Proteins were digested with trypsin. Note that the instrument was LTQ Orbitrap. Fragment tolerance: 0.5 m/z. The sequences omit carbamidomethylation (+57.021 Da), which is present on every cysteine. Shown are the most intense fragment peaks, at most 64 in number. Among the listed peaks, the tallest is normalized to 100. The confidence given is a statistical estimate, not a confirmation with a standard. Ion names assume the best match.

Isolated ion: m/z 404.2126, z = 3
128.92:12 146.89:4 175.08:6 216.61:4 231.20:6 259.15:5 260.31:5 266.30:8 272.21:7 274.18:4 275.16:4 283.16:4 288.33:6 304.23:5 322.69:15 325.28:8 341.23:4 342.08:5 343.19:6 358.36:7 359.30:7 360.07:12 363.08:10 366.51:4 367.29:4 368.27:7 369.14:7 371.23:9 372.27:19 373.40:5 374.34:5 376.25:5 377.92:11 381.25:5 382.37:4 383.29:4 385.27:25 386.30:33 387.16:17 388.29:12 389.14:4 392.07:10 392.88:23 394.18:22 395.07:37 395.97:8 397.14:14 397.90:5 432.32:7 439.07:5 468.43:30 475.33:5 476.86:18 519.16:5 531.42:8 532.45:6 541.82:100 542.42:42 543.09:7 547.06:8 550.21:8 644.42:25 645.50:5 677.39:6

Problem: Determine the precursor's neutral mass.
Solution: 1209.616 Da [(m/z − 1.00728) × 3].

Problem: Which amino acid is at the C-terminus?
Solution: Arginine, i.e. R.

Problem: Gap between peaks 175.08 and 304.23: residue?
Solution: Spacing 129.15 -> glutamate (E), residue mass 129.04.

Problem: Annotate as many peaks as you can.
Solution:
ion	m/z
y1	175.08
y4^2	274.18
y2	304.23
y5^2	322.69
y6-H2O^2	377.92
y6^2	386.30
y3	432.32
y7^2	468.43
y8^2	541.82
y5	644.42
y5 M+1	645.50

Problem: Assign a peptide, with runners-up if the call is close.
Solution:
#1 KFYQPDKER - firm, 99%

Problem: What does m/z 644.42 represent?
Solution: The peak at m/z 644.42 is the ion y5, which here means the last 5 residues (PDKER), charge 1+.